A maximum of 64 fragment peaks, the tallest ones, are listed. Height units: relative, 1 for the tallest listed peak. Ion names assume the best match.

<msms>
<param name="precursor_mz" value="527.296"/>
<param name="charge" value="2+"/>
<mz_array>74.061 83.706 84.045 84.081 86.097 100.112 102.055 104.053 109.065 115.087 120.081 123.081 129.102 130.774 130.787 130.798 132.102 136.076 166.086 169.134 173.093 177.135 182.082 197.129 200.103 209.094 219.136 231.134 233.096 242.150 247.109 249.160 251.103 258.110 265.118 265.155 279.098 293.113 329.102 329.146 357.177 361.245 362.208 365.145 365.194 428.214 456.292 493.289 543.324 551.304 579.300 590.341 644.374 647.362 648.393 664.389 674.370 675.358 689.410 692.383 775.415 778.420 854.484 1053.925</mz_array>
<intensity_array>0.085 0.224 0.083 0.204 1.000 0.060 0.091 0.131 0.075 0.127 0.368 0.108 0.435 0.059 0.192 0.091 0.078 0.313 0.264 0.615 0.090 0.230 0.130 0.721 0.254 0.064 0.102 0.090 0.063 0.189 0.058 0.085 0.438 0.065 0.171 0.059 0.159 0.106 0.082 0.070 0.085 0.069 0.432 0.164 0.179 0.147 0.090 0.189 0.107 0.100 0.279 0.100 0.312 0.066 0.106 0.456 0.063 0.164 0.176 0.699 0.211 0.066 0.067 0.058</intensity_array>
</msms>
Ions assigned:
ion	m/z
y1 +F	166.086
y2 +V	265.155
y3 +P	362.208
y7	854.484
b2 +AQ	200.103
b5 +KNH	579.300
b6 +I	692.383
b6-H2O	674.370
b6-NH3	675.358
a5	551.304
a6	664.389
internal NHI	365.194
internal KNHI	493.289
immonium Q-NH3	84.045
immonium K-NH3	84.081
immonium L/I	86.097
immonium F	120.081
Proposed peptide: AQKNHIPVF
Estimated confidence: 99%
Other contenders: -
Calculated mass: 1052.5767 Da | Bond coverage: 5 of 8 | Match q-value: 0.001 | Stretches of unproven order: A1-Q2, K3-H5

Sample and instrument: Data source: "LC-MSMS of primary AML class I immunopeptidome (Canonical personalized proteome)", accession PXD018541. Species: Homo sapiens. Sample details: material: leukemic blasts; clinical group: acute myeloid leukemia; extract: MHC class I peptides. Digestion enzyme: none used. Acquired on Q Exactive HF.